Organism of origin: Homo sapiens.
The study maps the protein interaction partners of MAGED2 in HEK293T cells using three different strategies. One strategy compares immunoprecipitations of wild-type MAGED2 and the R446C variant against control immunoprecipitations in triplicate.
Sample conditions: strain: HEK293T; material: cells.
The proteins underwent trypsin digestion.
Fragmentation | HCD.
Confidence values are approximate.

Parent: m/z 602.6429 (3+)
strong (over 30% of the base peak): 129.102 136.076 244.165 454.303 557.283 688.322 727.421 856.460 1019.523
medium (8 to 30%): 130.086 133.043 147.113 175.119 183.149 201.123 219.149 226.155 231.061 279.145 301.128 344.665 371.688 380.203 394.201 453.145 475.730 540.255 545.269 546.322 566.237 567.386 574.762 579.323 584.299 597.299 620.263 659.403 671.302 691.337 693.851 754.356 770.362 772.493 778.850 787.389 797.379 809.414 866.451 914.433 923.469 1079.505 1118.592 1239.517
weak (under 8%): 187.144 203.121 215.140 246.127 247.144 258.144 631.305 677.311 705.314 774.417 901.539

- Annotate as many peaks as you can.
  129.102  y1-H2O
130.086  y1-NH3
133.043  imm(C(cam))
136.076  imm(Y)
147.113  y1
226.155  y2-H2O
244.165  y2
279.145  b4²⁺
301.128  int YH
344.665  b5²⁺
394.201  b6²⁺
453.145  int YEC[Carbamidomethyl]
454.303  y4
475.730  b7²⁺
540.255  b8²⁺
557.283  b4
567.386  y5
620.263  b9²⁺
671.302  b5-NH3
688.322  b5
693.851  y11²⁺
727.421  y6
770.362  b6-NH3
787.389  b6
856.460  y7
1019.523  y8
1079.505  b8
1118.592  y9
1239.517  b9

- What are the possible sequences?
  KQYHMVYEC[Carbamidomethyl]IPLPK
Confidence: confident, 99%